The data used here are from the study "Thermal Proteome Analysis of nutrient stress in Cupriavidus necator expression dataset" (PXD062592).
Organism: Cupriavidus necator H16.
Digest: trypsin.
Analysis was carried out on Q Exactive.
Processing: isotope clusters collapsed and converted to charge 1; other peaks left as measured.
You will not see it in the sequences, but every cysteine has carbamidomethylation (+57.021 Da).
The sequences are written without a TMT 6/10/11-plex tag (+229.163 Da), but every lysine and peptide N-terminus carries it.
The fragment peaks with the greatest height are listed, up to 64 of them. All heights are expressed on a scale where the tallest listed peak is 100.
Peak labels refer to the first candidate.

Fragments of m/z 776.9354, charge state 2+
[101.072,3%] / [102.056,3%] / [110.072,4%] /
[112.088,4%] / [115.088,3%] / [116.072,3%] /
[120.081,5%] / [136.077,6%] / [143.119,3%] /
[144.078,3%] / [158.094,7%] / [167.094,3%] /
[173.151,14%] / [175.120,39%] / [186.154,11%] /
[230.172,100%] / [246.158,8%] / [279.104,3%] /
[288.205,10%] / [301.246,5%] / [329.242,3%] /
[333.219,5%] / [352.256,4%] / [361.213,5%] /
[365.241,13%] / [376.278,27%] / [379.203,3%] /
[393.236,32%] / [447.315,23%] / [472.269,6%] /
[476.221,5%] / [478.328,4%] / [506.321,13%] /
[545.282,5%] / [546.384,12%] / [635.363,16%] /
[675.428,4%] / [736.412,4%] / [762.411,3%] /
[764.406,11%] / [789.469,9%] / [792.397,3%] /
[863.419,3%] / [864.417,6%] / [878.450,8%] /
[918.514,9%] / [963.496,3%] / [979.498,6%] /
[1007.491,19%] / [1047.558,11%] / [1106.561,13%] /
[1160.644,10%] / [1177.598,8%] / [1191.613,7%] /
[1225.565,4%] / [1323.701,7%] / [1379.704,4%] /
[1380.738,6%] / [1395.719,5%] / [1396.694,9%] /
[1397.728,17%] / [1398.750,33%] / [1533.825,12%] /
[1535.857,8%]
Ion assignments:
mz,ion
102.06,immonium E
136.08,immonium Y
230.17,intact tag
365.24,a1
376.28,y1
393.24,b1
447.32,y2
478.33,a2
506.32,b2
546.38,y3
635.36,b3
675.43,y4
736.41,a4
764.41,b4
789.47,y5
878.45,b5
918.51,y6
979.50,a6
1007.49,b6
1047.56,y7
1106.56,b7
1160.64,y8
1177.60,b8
Candidates:
- YIEENEVAK 99%
Explained intensity: 55%
Backbone bonds with an ion: 8 of 8
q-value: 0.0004
From protein: DNA gyrase subunit B (gyrB, Q0KFR6)
Protein positions: 324-332
Protein's organism: Cupriavidus necator
Observed mass: 1551.856 Da